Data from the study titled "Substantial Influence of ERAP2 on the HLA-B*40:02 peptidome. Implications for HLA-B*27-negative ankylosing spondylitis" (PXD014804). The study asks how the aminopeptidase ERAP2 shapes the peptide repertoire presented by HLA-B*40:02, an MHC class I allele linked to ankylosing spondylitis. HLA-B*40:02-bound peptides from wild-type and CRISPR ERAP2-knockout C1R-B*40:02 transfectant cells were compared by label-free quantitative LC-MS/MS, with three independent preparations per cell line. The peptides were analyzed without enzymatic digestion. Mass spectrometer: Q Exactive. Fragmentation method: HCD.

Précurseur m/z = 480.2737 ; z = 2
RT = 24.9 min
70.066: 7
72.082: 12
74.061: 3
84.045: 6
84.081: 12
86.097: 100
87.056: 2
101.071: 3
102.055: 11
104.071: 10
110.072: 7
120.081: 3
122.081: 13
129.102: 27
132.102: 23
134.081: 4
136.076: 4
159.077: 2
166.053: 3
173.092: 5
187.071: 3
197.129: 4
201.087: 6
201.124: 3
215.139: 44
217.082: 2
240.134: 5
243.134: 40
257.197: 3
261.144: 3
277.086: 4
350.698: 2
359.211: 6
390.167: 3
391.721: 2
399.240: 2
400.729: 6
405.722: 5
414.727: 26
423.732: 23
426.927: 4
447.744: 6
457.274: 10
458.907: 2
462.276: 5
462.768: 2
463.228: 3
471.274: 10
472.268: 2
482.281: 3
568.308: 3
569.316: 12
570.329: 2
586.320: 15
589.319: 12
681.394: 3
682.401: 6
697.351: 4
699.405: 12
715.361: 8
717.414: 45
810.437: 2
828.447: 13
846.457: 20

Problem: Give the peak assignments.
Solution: 132.102 y1; 261.144 y2; 589.319 y5; 717.414 y6; 359.211 y6++; 846.457 y7; 423.732 y7++; 243.134 b2; 699.405 b6; 828.447 b7; 414.727 b7++; 350.698 y6-NH3++; 681.394 b6-H2O; 810.437 b7-H2O; 405.722 b7-H2O++; 215.139 a2; 471.274 prec-H2O++; 173.092 int AE-CO; 201.087 int AE; 257.197 int KK; 457.274 int EKKA; 84.045 immonium E-H2O; 84.081 immonium K-NH3; 86.097 immonium L/I; 102.055 immonium E

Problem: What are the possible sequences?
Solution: LEKKAEEL (0.95)

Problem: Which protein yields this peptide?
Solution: Cyclic AMP-responsive element-binding protein 5 (CREB5, Q02930), residues 403 to 410 (shared; other genes: 1).

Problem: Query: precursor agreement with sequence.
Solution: We calculate m/z 480.2740, so the error is -0.7 ppm.